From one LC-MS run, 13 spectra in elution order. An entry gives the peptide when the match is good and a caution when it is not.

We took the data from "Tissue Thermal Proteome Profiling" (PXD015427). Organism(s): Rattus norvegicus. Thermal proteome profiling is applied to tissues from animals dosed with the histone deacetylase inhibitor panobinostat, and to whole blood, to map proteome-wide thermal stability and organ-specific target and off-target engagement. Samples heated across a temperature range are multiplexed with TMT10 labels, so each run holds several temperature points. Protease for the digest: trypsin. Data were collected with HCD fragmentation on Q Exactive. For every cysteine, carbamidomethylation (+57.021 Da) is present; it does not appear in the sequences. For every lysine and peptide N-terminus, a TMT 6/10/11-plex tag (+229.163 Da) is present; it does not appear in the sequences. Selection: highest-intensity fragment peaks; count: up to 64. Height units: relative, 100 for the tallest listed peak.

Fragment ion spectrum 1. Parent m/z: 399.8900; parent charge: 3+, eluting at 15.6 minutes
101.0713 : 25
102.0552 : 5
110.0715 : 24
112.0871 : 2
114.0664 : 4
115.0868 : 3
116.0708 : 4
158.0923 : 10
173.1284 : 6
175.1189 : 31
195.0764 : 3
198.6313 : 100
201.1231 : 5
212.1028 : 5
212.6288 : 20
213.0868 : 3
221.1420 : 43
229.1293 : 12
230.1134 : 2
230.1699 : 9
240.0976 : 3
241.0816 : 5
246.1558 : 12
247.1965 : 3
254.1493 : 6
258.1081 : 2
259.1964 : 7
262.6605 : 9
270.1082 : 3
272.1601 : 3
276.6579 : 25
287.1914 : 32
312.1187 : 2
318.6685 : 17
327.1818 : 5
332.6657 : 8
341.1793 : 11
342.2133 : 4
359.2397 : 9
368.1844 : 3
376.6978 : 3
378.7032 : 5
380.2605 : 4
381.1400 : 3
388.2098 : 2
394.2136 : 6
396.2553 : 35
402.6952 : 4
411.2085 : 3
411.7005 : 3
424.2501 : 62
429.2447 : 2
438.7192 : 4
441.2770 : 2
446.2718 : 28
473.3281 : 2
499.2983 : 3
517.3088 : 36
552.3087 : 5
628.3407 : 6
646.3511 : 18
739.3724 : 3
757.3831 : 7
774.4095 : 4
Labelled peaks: [(175.12, "y1"), (246.16, "y2"), (359.24, "y3"), (446.27, "y4"), (517.31, "y5"), (646.35, "y6"), (774.41, "y7"), (287.19, "b1"), (424.25, "b2"), (212.63, "b2++"), (552.31, "b3"), (276.66, "b3++"), (341.18, "b4++"), (376.70, "b5++"), (158.09, "y1-NH3"), (229.13, "y2-NH3"), (342.21, "y3-NH3"), (429.24, "y4-NH3"), (499.30, "y5-H2O"), (628.34, "y6-H2O"), (757.38, "y7-NH3"), (378.70, "y7-H2O++"), (332.67, "b4-NH3++"), (368.18, "b5-NH3++"), (411.21, "b6-H2O++"), (411.70, "b6-NH3++"), (259.20, "a1"), (396.26, "a2"), (394.21, "p-NH3+++"), (173.13, "internal SL-CO"), (201.12, "internal SL"), (230.11, "internal QE-CO"), (240.10, "internal QE-H2O"), (254.15, "internal ASL-H2O"), (258.11, "internal QE"), (272.16, "internal ASL"), (101.07, "immonium Q"), (102.06, "immonium E"), (110.07, "immonium H"), (112.09, "immonium R-NH3"), (230.17, "cleaved tag")]
Interpretation: GHQEASLAR - near certain
Elemental formula: C47[13C]4H85N16[15N]O16
Cleavages seen: 8 of 8
Order taken from the database: none

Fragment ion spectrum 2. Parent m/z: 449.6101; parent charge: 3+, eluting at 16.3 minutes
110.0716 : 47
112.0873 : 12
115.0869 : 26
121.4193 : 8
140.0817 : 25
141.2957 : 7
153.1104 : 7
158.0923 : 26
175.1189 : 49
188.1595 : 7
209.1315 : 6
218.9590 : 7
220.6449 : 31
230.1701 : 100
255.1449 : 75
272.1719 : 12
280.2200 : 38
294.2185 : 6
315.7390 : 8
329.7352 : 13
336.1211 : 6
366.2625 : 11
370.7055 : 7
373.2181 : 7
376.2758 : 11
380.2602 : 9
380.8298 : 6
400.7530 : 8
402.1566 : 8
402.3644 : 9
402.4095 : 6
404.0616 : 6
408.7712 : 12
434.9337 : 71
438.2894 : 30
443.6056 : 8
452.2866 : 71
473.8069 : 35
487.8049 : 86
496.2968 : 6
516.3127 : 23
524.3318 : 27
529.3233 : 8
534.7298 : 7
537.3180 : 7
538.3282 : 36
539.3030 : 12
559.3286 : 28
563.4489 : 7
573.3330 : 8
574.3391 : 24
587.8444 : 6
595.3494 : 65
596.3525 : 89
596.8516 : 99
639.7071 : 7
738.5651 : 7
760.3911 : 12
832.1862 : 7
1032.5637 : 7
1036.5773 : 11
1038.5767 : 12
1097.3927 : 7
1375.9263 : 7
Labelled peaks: [(175.12, "y1"), (272.17, "y2"), (373.22, "y3"), (760.39, "y8"), (294.22, "b1++"), (329.74, "b2++"), (380.26, "b3++"), (408.77, "b4++"), (452.29, "b5++"), (487.80, "b6++"), (538.33, "b7++"), (158.09, "y1-NH3"), (255.14, "y2-NH3"), (529.32, "b7-H2O++"), (443.61, "p-H2O+++"), (112.09, "immonium R-NH3"), (230.17, "cleaved tag")]
Interpretation: KATGSATPR - near certain
Elemental formula: C52[13C]8H105N15[15N]2O17
Cleavages seen: 8 of 8
Order taken from the database: none

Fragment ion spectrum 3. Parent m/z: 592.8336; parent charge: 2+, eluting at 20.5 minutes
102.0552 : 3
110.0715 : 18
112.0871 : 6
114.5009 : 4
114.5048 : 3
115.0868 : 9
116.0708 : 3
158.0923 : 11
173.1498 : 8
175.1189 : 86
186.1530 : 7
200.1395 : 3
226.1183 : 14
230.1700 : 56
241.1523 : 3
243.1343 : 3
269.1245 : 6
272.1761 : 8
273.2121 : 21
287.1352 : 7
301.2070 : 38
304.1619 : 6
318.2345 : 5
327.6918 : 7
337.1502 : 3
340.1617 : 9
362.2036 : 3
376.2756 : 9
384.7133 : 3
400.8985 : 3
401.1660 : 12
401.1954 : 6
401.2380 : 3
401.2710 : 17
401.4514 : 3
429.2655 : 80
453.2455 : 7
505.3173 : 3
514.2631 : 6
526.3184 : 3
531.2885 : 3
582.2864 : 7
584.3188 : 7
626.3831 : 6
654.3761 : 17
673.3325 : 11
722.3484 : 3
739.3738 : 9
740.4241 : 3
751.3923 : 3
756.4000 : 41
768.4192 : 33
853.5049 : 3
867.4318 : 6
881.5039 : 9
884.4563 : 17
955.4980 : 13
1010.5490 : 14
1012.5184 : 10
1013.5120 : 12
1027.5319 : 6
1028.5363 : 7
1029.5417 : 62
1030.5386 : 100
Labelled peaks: [(175.12, "y1"), (304.16, "y2"), (531.29, "y4"), (756.40, "y6"), (884.46, "y7"), (301.21, "b1"), (429.27, "b2"), (526.32, "b3"), (654.38, "b4"), (768.42, "b5"), (881.50, "b6"), (1010.55, "b7"), (158.09, "y1-NH3"), (287.14, "y2-NH3"), (514.26, "y4-NH3"), (739.37, "y6-NH3"), (867.43, "y7-NH3"), (751.39, "b5-NH3"), (273.21, "a1"), (401.27, "a2"), (626.38, "a4"), (740.42, "a5"), (853.50, "a6"), (584.32, "p-NH3++"), (226.12, "internal QP"), (243.13, "internal LE"), (340.16, "internal PQN"), (453.25, "internal PQNL"), (582.29, "internal PQNLE"), (102.06, "immonium E"), (112.09, "immonium R-NH3"), (230.17, "cleaved tag")]
Interpretation: AQPQNLER - near certain
Elemental formula: C47[13C]4H86N15[15N]O16
Cleavages seen: 7 of 7
Order taken from the database: none

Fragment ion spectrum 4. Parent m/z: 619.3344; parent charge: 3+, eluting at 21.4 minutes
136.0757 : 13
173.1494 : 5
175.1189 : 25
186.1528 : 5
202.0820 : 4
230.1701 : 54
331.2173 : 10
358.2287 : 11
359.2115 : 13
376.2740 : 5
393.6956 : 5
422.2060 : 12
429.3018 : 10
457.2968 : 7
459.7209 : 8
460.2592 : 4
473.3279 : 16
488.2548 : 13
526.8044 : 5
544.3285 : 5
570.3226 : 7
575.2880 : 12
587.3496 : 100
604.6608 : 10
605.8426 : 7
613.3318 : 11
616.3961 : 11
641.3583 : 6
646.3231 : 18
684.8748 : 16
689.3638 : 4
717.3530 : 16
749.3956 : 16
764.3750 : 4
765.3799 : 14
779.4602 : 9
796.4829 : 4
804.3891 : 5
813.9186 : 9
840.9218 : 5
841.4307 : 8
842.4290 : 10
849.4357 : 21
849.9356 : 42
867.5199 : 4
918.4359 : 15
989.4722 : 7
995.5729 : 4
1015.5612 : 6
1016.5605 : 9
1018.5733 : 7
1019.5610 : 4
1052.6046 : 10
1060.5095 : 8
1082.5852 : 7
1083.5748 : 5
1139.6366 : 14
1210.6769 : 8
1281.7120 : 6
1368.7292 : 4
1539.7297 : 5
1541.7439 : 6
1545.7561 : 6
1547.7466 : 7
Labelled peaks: [(175.12, "y1"), (796.48, "y4"), (867.52, "y5"), (995.57, "y7"), (1052.60, "y8"), (526.80, "y8++"), (1139.64, "y9"), (570.32, "y9++"), (1210.68, "y10"), (605.84, "y10++"), (1281.71, "y11"), (641.36, "y11++"), (1368.73, "y12"), (684.87, "y12++"), (749.40, "y13++"), (359.21, "b1"), (488.25, "b2"), (575.29, "b3"), (646.32, "b4"), (717.35, "b5"), (804.39, "b6"), (918.44, "b8"), (989.47, "b9"), (1060.51, "b10"), (616.40, "y3-NH3"), (779.46, "y4-NH3"), (331.22, "a1"), (460.26, "a2"), (689.36, "a5"), (613.33, "p-H2O+++"), (202.08, "internal SGG"), (136.08, "immonium Y"), (230.17, "cleaved tag")]
Interpretation: EESAASGGAAYTKR - near certain
Elemental formula: C73[13C]8H132N20[15N]2O27
Cleavages seen: 11 of 13
Order taken from the database: Y11-K13

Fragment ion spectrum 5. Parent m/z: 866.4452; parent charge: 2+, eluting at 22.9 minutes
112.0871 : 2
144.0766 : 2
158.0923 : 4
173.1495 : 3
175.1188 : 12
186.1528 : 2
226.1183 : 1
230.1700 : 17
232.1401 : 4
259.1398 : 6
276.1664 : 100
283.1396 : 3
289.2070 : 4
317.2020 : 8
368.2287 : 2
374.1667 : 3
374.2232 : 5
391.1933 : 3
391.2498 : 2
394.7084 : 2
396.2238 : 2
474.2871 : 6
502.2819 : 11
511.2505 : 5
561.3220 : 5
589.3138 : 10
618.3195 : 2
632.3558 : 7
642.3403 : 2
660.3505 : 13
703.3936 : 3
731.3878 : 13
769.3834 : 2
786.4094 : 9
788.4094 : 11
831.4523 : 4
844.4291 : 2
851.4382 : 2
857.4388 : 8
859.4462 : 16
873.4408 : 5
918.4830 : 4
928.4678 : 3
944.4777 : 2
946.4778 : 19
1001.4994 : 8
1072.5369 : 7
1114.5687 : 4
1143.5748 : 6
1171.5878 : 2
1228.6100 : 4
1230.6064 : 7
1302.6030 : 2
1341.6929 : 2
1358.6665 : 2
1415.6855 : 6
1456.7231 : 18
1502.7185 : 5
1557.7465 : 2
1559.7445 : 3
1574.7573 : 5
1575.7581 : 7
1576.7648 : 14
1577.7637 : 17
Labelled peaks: [(175.12, "y1"), (276.17, "y2"), (391.19, "y3"), (618.32, "y6"), (786.41, "y8"), (873.44, "y9"), (944.48, "y10"), (1001.50, "y11"), (1072.54, "y12"), (1143.57, "y13"), (1230.61, "y14"), (1358.67, "y15"), (1415.69, "y16"), (317.20, "b1"), (374.22, "b2"), (502.28, "b3"), (589.31, "b4"), (660.35, "b5"), (731.39, "b6"), (788.41, "b7"), (859.45, "b8"), (946.48, "b9"), (1114.57, "b11"), (1171.59, "b12"), (1228.61, "b13"), (1341.69, "b14"), (1456.72, "b15"), (158.09, "y1-NH3"), (259.14, "y2-NH3"), (374.17, "y3-NH3"), (769.38, "y8-NH3"), (642.34, "b5-H2O"), (928.47, "b9-H2O"), (289.21, "a1"), (474.29, "a3"), (561.32, "a4"), (632.36, "a5"), (703.39, "a6"), (831.45, "a8"), (918.48, "a9"), (857.44, "p-H2O++"), (226.12, "internal PAG"), (283.14, "internal PAGG"), (396.22, "internal PAGGI"), (511.25, "internal PAGGID"), (112.09, "immonium R-NH3"), (230.17, "cleaved tag")]
Interpretation: SGQSAAGASPAGGIDTR - near certain
Elemental formula: C67[13C]4H119N22[15N]O27
Cleavages seen: 15 of 16
Order taken from the database: P10-A11

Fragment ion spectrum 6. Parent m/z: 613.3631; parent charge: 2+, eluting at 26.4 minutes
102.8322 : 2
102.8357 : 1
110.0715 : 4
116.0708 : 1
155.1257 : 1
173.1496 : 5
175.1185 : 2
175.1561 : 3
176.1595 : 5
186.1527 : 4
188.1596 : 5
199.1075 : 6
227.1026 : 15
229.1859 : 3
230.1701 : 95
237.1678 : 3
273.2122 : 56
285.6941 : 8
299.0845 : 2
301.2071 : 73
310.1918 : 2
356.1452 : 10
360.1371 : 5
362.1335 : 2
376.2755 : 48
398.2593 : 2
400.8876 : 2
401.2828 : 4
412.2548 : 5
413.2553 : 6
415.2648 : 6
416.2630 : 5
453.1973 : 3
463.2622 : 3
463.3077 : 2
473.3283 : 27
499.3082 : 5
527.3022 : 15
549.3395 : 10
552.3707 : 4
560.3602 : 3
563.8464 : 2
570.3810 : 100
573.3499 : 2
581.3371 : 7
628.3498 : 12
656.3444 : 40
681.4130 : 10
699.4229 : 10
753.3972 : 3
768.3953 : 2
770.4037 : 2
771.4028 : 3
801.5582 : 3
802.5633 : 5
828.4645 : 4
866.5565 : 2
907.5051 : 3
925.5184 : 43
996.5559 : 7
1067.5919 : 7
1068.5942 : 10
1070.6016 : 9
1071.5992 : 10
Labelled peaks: [(376.28, "y1"), (473.33, "y2"), (570.38, "y3"), (699.42, "y4"), (828.46, "y5"), (925.52, "y6"), (463.26, "y6++"), (301.21, "b1"), (398.26, "b2"), (527.30, "b3"), (656.34, "b4"), (753.40, "b5"), (552.37, "y3-H2O"), (681.41, "y4-H2O"), (907.51, "y6-H2O"), (273.21, "a1"), (499.31, "a3"), (628.35, "a4"), (199.11, "internal PE-CO"), (227.10, "internal PE"), (356.15, "internal PEE"), (453.20, "internal PEEP"), (230.17, "cleaved tag")]
Interpretation: APEEPPK - near certain
Elemental formula: C50[13C]8H94N10[15N]2O16
Cleavages seen: 6 of 6
Order taken from the database: none

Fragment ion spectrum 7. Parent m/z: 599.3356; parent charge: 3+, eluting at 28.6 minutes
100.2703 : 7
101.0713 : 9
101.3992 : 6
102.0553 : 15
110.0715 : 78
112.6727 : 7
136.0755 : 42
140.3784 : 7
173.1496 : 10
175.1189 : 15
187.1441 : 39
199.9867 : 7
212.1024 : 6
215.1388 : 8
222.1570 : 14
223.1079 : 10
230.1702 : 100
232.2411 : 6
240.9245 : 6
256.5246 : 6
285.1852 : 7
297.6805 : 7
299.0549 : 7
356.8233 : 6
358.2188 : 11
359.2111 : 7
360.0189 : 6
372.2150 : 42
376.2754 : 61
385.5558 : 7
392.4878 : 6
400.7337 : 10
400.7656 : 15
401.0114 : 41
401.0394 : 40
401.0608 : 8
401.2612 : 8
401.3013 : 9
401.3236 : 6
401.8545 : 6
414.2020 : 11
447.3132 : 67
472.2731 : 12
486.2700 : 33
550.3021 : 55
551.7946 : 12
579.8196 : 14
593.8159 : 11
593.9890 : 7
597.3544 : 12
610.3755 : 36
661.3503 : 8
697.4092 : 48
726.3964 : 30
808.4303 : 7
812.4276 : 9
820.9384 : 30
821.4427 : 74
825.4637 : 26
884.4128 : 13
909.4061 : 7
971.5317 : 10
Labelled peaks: [(376.28, "y1"), (447.31, "y2"), (610.38, "y3"), (697.41, "y4"), (825.46, "y5"), (359.21, "b1"), (372.22, "b4++"), (971.53, "b6"), (486.27, "b6++"), (550.30, "b7++"), (593.82, "b8++"), (808.43, "y5-NH3"), (597.35, "b3-NH3"), (726.40, "b4-NH3"), (101.07, "immonium Q"), (102.06, "immonium E"), (136.08, "immonium Y"), (230.17, "cleaved tag")]
Interpretation: ERVEVEQSYAK - near certain
Elemental formula: C73[13C]8H132N18[15N]2O25
Cleavages seen: 7 of 10
Order taken from the database: R2-E4, V5-E6

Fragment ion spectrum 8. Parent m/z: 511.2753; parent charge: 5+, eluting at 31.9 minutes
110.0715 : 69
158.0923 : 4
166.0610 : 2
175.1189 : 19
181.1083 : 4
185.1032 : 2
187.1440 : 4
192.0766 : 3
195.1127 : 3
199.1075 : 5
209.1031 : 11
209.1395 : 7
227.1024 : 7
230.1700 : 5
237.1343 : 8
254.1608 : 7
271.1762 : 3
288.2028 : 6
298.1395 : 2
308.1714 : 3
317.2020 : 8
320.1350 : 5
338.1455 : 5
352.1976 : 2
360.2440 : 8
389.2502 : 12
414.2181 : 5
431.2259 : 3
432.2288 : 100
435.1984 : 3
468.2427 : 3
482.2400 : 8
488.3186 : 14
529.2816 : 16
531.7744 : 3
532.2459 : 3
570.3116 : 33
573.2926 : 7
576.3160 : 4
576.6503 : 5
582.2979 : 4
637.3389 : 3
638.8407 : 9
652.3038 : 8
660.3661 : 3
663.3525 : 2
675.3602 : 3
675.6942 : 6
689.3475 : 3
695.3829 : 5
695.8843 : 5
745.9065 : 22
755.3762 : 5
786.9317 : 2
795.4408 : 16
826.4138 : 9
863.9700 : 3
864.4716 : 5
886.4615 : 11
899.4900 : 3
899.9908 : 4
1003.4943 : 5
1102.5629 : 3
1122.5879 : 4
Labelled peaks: [(175.12, "y1"), (288.20, "y2"), (389.25, "y3"), (488.32, "y4"), (660.37, "y6"), (886.46, "y8"), (570.31, "y10++"), (695.38, "y12++"), (745.91, "y13++"), (795.44, "y14++"), (863.97, "y15++"), (576.32, "y15+++"), (899.49, "y16++"), (675.36, "y18+++"), (317.20, "b1"), (432.23, "b2"), (529.28, "b3"), (755.38, "b5"), (826.41, "b6"), (482.24, "b7++"), (531.77, "b8++"), (582.30, "b9++"), (638.84, "b10++"), (158.09, "y1-NH3"), (271.18, "y2-NH3"), (1122.59, "y10-NH3"), (786.93, "y14-NH3++"), (414.22, "b2-H2O"), (573.29, "b9-H2O++"), (181.11, "internal AH-CO"), (195.11, "internal PP"), (199.11, "internal PE-CO"), (209.10, "internal AH"), (209.14, "internal HV-CO"), (227.10, "internal PE"), (237.13, "internal HV"), (254.16, "internal PR"), (298.14, "internal PEA"), (308.17, "internal AHV"), (320.14, "internal EAH-H2O"), (338.15, "internal EAH"), (352.20, "internal TLH"), (435.20, "internal PEAH"), (652.30, "internal PRPEGD"), (110.07, "immonium H"), (230.17, "cleaved tag"), (576.65, "y15+++ 13C"), (675.69, "y18+++ 13C"), (695.88, "y12++ 13C"), (864.47, "y15++ 13C"), (899.99, "y16++ 13C")]
Interpretation: SDPPEAHVTLHPRPEGDVTLR - near certain
Elemental formula: C108[13C]4H179N32[15N]O35
Cleavages seen: 16 of 20
Order taken from the database: P4-E5, P12-R13, P14-E15, G16-D17

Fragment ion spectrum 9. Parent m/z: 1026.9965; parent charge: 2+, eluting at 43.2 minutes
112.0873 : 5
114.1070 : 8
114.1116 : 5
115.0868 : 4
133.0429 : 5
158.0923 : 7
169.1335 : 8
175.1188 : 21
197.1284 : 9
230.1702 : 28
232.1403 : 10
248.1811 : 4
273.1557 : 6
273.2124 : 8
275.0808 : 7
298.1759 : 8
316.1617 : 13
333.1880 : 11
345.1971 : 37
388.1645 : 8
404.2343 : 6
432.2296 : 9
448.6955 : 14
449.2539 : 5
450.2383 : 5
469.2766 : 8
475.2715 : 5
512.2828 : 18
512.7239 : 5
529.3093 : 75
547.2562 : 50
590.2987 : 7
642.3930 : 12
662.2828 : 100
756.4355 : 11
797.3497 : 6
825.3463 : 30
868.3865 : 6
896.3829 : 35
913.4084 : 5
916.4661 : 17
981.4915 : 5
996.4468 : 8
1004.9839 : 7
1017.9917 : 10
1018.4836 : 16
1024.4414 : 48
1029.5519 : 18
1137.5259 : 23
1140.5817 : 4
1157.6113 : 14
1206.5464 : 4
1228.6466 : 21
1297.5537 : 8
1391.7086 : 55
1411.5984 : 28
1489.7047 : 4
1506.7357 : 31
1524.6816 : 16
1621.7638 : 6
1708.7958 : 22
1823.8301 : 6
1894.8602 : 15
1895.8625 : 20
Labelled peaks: [(175.12, "y1"), (232.14, "y2"), (333.19, "y3"), (529.31, "y5"), (642.39, "y6"), (756.44, "y7"), (916.47, "y8"), (1029.55, "y9"), (1157.61, "y10"), (1228.65, "y11"), (1391.71, "y12"), (1506.74, "y13"), (1708.80, "y15"), (345.20, "b1"), (432.23, "b2"), (547.26, "b3"), (662.28, "b4"), (825.35, "b5"), (896.38, "b6"), (1024.44, "b7"), (1137.53, "b8"), (1297.55, "b9"), (1411.60, "b10"), (1524.68, "b11"), (158.09, "y1-NH3"), (316.16, "y3-NH3"), (512.28, "y5-NH3"), (1140.58, "y10-NH3"), (1489.70, "y13-NH3"), (404.23, "a2"), (797.35, "a5"), (868.39, "a6"), (996.45, "a7"), (1017.99, "p-H2O++"), (1018.48, "p-NH3++"), (169.13, "internal PV-CO"), (197.13, "internal PV"), (275.08, "internal CN"), (298.18, "internal PVT"), (388.16, "internal LCN"), (112.09, "immonium R-NH3"), (133.04, "immonium C(cam)"), (230.17, "cleaved tag")]
Interpretation: DSDDYAQLCNIPVTGR - near certain
Elemental formula: C83[13C]4H138N23[15N]O31S
Cleavages seen: 14 of 15
Order taken from the database: P12-V13

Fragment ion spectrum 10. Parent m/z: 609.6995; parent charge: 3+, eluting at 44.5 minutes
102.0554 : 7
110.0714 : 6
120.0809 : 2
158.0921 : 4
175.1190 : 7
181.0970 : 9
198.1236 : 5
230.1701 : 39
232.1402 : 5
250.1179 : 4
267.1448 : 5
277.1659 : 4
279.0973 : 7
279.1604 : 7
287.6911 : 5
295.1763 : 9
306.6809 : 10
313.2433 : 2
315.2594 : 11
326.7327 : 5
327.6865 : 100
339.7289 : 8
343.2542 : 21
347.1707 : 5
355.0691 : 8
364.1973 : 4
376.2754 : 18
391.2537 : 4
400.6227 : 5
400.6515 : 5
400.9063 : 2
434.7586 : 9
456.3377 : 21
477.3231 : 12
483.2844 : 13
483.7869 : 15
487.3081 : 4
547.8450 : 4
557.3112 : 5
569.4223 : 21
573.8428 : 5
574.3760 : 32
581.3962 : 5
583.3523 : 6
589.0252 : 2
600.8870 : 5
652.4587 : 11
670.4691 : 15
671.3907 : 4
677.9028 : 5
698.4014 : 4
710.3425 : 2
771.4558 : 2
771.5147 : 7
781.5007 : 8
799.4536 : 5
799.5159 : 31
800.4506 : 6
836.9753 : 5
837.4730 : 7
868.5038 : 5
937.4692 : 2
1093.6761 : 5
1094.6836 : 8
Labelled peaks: none made
Interpretation: none found

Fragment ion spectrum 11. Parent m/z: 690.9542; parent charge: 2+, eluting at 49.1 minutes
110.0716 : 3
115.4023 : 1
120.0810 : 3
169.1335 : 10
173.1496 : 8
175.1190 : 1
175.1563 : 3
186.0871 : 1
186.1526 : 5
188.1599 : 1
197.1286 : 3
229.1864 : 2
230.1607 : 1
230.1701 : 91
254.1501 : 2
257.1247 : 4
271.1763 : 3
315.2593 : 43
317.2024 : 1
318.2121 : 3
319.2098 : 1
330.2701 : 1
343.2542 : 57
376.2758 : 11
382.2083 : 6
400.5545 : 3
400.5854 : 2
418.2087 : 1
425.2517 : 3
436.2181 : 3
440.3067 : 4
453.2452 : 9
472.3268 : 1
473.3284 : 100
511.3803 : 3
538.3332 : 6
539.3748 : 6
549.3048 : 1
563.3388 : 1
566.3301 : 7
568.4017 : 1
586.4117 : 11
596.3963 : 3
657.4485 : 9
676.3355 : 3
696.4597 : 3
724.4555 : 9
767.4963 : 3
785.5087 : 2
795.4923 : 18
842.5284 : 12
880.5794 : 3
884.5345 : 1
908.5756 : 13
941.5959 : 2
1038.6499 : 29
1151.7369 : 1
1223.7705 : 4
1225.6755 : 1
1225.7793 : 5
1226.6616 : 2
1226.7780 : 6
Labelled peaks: [(376.28, "y1"), (473.33, "y2"), (586.41, "y3"), (657.45, "y4"), (785.51, "y5"), (842.53, "y6"), (941.60, "y7"), (1038.65, "y8"), (343.25, "b1"), (440.31, "b2"), (539.37, "b3"), (596.40, "b4"), (724.46, "b5"), (795.49, "b6"), (908.58, "b7"), (568.40, "y3-H2O"), (315.26, "a1"), (511.38, "a3"), (696.46, "a5"), (767.50, "a6"), (880.58, "a7"), (169.13, "internal PV-CO"), (186.09, "internal GQ"), (197.13, "internal PV"), (254.15, "internal PVG"), (257.12, "internal GQA"), (382.21, "internal PVGQ"), (453.25, "internal PVGQA"), (566.33, "internal PVGQAL"), (230.17, "cleaved tag")]
Interpretation: LPVGQALPK - near certain
Elemental formula: C59[13C]8H115N13[15N]2O15
Cleavages seen: 8 of 8
Order taken from the database: none

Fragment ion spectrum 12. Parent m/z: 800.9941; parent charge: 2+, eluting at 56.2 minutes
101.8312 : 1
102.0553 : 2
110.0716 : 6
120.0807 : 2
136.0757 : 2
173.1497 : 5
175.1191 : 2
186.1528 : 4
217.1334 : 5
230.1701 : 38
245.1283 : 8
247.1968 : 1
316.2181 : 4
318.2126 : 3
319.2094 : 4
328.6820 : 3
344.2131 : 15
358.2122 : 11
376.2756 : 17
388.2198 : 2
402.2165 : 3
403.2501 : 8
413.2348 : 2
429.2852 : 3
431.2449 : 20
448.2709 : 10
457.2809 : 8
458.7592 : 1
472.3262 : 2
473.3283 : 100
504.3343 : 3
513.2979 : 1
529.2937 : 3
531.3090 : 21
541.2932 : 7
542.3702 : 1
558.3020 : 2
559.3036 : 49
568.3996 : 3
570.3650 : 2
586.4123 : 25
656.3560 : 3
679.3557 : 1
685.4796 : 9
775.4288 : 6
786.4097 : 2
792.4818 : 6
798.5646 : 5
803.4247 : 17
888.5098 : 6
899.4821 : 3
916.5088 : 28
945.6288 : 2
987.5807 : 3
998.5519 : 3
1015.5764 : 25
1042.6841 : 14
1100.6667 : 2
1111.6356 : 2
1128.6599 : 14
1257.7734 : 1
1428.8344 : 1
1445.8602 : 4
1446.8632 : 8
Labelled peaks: [(376.28, "y1"), (473.33, "y2"), (586.41, "y3"), (685.48, "y4"), (798.56, "y5"), (945.63, "y6"), (1042.68, "y7"), (1257.77, "y9"), (344.21, "b1"), (431.24, "b2"), (559.30, "b3"), (656.36, "b4"), (803.42, "b5"), (916.51, "b6"), (1015.58, "b7"), (1128.66, "b8"), (568.40, "y3-H2O"), (413.23, "b2-H2O"), (541.29, "b3-H2O"), (899.48, "b6-NH3"), (998.55, "b7-NH3"), (1111.64, "b8-NH3"), (316.22, "a1"), (403.25, "a2"), (531.31, "a3"), (775.43, "a5"), (888.51, "a6"), (987.58, "a7"), (1100.67, "a8"), (792.48, "p-NH3++"), (217.13, "internal PF-CO"), (245.13, "internal PF"), (358.21, "internal PFL"), (457.28, "internal PFLV"), (570.37, "internal PFLVL"), (120.08, "immonium F"), (230.17, "cleaved tag")]
Interpretation: NSQPFLVLPK - near certain
Elemental formula: C70[13C]8H127N15[15N]2O18
Cleavages seen: 9 of 9
Order taken from the database: none

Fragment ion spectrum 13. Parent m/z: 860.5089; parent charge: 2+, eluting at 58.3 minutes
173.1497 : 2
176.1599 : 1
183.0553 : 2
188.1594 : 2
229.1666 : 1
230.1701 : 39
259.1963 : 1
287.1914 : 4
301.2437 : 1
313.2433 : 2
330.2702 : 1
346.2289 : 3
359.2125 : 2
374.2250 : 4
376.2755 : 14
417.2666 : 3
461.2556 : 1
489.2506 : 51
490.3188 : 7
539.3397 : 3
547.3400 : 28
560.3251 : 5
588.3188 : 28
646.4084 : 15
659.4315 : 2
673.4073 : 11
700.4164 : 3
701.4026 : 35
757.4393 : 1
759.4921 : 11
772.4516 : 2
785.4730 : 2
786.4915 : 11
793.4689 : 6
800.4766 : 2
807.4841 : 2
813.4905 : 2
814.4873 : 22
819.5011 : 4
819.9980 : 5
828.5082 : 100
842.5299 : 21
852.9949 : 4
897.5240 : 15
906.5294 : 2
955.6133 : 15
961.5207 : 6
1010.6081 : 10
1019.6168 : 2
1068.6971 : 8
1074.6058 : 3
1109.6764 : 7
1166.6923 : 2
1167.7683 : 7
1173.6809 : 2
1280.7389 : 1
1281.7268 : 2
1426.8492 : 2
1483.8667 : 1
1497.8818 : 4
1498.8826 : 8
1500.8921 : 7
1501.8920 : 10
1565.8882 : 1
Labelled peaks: [(376.28, "y1"), (490.32, "y2"), (547.34, "y3"), (646.41, "y4"), (759.49, "y5"), (906.53, "y6"), (1019.62, "y7"), (287.19, "b1"), (374.23, "b2"), (489.25, "b3"), (588.32, "b4"), (701.40, "b5"), (814.49, "b6"), (961.52, "b7"), (1074.61, "b8"), (1173.68, "b9"), (842.53, "y6-CH4SO"), (955.61, "y7-CH4SO"), (1068.70, "y8-CH4SO"), (1167.77, "y9-CH4SO"), (897.52, "b7-CH4SO"), (1010.61, "b8-CH4SO"), (1109.68, "b9-CH4SO"), (1166.69, "b10-CH4SO"), (1280.74, "b11-CH4SO"), (259.20, "a1"), (346.23, "a2"), (461.26, "a3"), (560.33, "a4"), (673.41, "a5"), (786.49, "a6"), (828.51, "p-CH4SO++"), (230.17, "cleaved tag")]
Interpretation: GSDVIIM(+15.99)LVGNK - near certain
Elemental formula: C70[13C]8H136N16[15N]2O22S
Cleavages seen: 11 of 11
Order taken from the database: none